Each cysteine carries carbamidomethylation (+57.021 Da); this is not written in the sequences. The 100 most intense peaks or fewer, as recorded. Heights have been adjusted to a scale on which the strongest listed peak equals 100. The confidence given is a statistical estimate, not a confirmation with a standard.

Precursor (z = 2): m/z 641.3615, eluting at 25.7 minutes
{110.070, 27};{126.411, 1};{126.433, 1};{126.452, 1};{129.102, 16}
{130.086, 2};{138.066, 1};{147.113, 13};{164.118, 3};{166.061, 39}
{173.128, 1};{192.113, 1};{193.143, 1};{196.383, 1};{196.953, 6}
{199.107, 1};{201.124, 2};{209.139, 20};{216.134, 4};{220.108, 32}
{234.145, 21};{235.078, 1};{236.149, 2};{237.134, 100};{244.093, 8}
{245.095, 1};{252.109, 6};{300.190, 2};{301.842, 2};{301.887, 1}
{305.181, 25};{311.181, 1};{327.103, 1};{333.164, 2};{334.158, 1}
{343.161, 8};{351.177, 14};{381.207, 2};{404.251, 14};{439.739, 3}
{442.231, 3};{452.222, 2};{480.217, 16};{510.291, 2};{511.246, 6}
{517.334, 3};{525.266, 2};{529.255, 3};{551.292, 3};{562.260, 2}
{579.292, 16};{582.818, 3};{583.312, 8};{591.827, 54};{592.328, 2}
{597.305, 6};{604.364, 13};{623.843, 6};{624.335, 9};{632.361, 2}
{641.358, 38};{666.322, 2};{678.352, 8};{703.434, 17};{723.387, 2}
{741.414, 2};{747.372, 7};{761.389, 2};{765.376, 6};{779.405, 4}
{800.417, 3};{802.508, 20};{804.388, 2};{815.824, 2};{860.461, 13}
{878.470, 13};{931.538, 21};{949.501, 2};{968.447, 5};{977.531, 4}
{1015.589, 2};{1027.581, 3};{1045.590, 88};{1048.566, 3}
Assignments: 110.070 immonium H, 129.102 y1-H2O, 130.086 y1-NH3, 147.113 y1, 173.128 internal SI-CO, 201.124 internal SI, 209.139 a2, 216.134 y2-H2O, 234.145 y2, 237.134 b2, 244.093 internal NE, 245.095 internal NE isotope, 252.109 internal HN, 300.190 internal VSI, 305.181 y3, 333.164 b3-H2O, 343.161 internal NEV, 351.177 b3, 404.251 y4, 439.739 b8 2+, 442.231 internal NEVV, 452.222 a4, 480.217 b4, 517.334 y5, 551.292 a5, 562.260 b5-NH3, 579.292 b5, 582.818 y11-H2O 2+, 583.312 y11-NH3 2+, 591.827 y11 2+, 592.328 y11 2+ isotope, 604.364 y6, 632.361 p-H2O 2+, 641.358 p 2+, 678.352 b6, 703.434 y7, 747.372 b7-H2O, 765.376 b7, 802.508 y8, 860.461 b8-H2O, 878.470 b8, 931.538 y9, 977.531 b9, 1027.581 y10-H2O, 1045.590 y10, 1048.566 b10
Assignment: VHNEVVSIVASK, probability 0.99
Modifications: none
Formula: C56H96N16O18
Monoisotopic mass: 1280.7089 Da
Bond coverage: 11 of 11
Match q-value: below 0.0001
Species: Sordaria macrospora
Observed mass: 1280.708 Da
Order not fixed by the main ion series: none

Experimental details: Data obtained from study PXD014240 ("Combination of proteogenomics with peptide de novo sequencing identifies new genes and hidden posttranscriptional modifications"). Sample species: Sordaria macrospora. Experimental condition: strain: R19027 (wild type); genotype: wild type; genome: PRJNA391581; material: mycelium; time: 7 days; medium: BMM liquid medium; method: trypsin digestion, pH 8. Peptides were produced with trypsin as the protease.